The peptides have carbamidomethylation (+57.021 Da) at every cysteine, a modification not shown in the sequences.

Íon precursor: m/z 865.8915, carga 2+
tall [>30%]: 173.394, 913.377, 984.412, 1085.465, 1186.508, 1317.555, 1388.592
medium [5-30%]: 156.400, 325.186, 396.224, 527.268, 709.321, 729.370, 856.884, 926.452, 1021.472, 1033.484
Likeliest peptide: LGTAAMTTAGM[Oxidation]STDQMK
Conf.: fairly confident, 85%
Next best: LGTAAMTTAGMSTDQM[Oxidation]K, doubtful, 5%
The doubt is over which residue is modified.
Calculated monoisotopic mass: 1729.7685 Da; Explained intensity: 77%; Backbone bonds with an ion: 7 of 16; Source protein: Serine hydroxymethyltransferase (glyA, A0A0D8FYN4); Location: 372-388; Protein's organism: Ferrimicrobium acidiphilum
Explained peaks, assuming the first: b4-18 at 325.186, b5-18 at 396.224, b6-18 at 527.268, y6 at 709.321, b8-18 at 729.370, precursor-18^2 at 856.884, y8 at 913.377, y9 at 984.412, y10-64 at 1021.472, y10 at 1085.465, y11 at 1186.508, y12 at 1317.555, y13 at 1388.592

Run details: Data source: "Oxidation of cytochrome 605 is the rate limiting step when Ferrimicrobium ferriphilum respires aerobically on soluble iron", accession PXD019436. Species sampled: Ferrimicrobium acidiphilum DSM 19497. The sample: run type: fraction series; strain: DSM 19497; material: cells; fraction: basic reverse phase fraction 09. The proteins were cleaved with trypsin. Mass spectrometer Orbitrap Fusion, fragmentation HCD.